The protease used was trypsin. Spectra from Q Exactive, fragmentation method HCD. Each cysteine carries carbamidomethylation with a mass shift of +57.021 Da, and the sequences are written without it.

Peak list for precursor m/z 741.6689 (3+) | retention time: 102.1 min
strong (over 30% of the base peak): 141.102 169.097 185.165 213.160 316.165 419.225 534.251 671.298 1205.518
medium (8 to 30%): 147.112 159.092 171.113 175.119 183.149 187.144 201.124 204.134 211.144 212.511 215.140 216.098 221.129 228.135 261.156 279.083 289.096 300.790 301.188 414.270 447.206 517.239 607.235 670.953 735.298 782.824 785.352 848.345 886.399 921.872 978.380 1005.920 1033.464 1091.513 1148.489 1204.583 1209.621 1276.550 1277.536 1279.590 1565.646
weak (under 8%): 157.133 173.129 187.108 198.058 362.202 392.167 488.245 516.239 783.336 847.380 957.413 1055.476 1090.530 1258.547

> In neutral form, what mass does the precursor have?
2221.985 Da, which is the difference m/z − 1.00728 multiplied by 3.

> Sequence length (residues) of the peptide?
It contains 21 residues.

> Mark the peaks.
- 147.112: y_1 +K
- 204.134: y_2 +G
- 261.156: y_3 +G
- 362.202: y_4 +T
- 419.225: y_5 +G
- 534.251: y_6 +N(deam)
- 785.352: y_8 +NH
- 886.399: y_9 +T
- 1033.464: y_10 +F
- 517.239: y_10^2
- 1148.489: y_11 +D
- 1205.518: y_12 +G
- 1276.550: y_13 +A
- 782.824: y_15^2 +CQ
- 848.345: y_16^2 +M
- 921.872: y_17^2 +F
- 1005.920: y_19^2 +PA
- 670.953: y_19^3
- 213.160: b_2 +VI
- 187.108: y_2-NH3
- 516.239: y_6-H2O
- 1258.547: y_13-H2O
- 185.165: a_2
- 141.102: int(PA-CO)
- 169.097: int(PA)
- 183.149: int(IP-CO)
- 211.144: int(IP)
- 216.098: int(TN)
- 289.096: int(CQ)
- 316.165: int(PAF)
- 447.206: int(PAFM)
- 607.235: int(PAFMC)
- 735.298: int(PAFMCQ)

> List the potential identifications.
{"VIPAFMCQAGDFTNHN(deam)GTGGK": "firm, 99%"}